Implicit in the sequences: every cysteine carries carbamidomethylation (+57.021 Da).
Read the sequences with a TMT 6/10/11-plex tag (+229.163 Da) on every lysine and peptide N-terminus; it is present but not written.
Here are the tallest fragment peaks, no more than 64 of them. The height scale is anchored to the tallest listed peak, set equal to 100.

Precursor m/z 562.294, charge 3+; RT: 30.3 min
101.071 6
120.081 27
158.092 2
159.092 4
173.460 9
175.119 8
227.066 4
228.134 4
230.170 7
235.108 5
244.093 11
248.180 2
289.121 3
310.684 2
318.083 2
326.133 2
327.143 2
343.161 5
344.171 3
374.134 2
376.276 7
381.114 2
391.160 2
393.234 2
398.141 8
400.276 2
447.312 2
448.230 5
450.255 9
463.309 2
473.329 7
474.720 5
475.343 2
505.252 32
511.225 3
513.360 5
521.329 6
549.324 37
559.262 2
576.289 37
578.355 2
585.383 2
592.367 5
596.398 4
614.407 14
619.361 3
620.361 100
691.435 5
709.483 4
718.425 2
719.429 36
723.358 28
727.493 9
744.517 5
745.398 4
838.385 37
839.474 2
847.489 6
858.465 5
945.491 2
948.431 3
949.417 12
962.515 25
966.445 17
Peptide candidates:
  YGVAVQDFAGSWR	99%
Modified residues: only the fixed ones
Formula: C75[13C]4H114N19[15N]O21
Cleavages seen: 11 of 12
Protein: Calmin (CLMN, Q96JQ2)
Protein positions: 204-216
Species: Homo sapiens
Peak assignments: 101.071 imm. Q, 120.081 imm. F, 158.092 y1-NH3, 159.092 imm. W, 175.119 y1, 228.134 int VQ, 230.170 tag ion, 244.093 int QD, 343.161 int VQD, 344.171 y2-NH3, 391.160 int QDF, 393.234 b1, 448.230 y3, 450.255 b2, 474.720 y8-H2O 2+, 505.252 y4, 521.329 a3, 549.324 b3, 559.262 y5-NH3, 576.289 y5, 592.367 a4, 620.361 b4, 691.435 a5, 719.429 b5, 723.358 y6, 838.385 y7, 847.489 b6, 945.491 b7-NH3, 948.431 y8-H2O, 949.417 y8-NH3, 962.515 b7, 966.445 y8

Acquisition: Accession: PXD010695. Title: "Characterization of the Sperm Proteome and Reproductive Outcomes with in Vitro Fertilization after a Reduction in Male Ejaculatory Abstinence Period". Material from Homo sapiens was analysed. Sample conditions: material: sperm from semen; clinical group: normal. Protein cleavage by trypsin. Which instrument and fragmentation? Orbitrap Fusion and HCD.